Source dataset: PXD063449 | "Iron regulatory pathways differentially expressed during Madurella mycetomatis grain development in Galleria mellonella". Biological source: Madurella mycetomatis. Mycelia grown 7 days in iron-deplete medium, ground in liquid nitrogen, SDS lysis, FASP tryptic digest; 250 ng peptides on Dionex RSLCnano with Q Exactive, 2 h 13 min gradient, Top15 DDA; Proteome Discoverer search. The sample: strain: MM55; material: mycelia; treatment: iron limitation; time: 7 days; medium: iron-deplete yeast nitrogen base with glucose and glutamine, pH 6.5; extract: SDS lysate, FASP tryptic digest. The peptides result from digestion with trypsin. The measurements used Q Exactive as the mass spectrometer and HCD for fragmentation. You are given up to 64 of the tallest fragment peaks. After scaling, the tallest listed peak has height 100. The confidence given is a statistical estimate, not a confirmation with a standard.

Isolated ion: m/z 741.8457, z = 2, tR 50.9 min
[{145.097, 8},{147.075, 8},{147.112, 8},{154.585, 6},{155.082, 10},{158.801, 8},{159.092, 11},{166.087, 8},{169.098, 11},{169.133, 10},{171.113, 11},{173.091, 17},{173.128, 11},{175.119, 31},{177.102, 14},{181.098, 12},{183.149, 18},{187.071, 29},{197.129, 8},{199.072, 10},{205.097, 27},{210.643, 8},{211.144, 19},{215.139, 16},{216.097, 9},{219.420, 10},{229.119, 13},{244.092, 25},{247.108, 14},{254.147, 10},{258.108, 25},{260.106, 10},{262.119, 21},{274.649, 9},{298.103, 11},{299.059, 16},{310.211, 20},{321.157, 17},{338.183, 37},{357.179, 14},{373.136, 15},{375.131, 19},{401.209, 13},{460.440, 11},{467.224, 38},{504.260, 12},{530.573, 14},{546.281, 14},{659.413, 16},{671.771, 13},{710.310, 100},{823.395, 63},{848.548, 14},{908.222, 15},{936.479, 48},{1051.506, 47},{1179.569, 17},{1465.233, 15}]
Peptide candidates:
1. ATMQDLIGADEYR - firm
Molecular formula: C62H99N17O23S
Calculated monoisotopic mass: 1481.6820 Da
Share of listed intensity explained: 54%
Protein's organism: Madurella mycetomatis
Observed mass: 1481.677 Da
Order not shown by the fragments: A1-T2, G8-D10
Interpreted peaks: 710.310 = y6, 823.395 = y7, 936.479 = y8, 1051.506 = y9, 467.224 = y3, 338.183 = y2, 175.119 = y1, 187.071 = AD internal, 244.092 = QD internal, 375.131 = MQD internal, 1179.569 = y10, 321.157 = y2-NH3, 173.091 = b2, 373.136 = GADE internal, 357.179 = QDL internal, 229.119 = DL internal, 171.113 = IG internal, 260.106 = MQ internal, 155.082 = b2-H2O, 216.097 = QD-CO internal, 145.097 = a2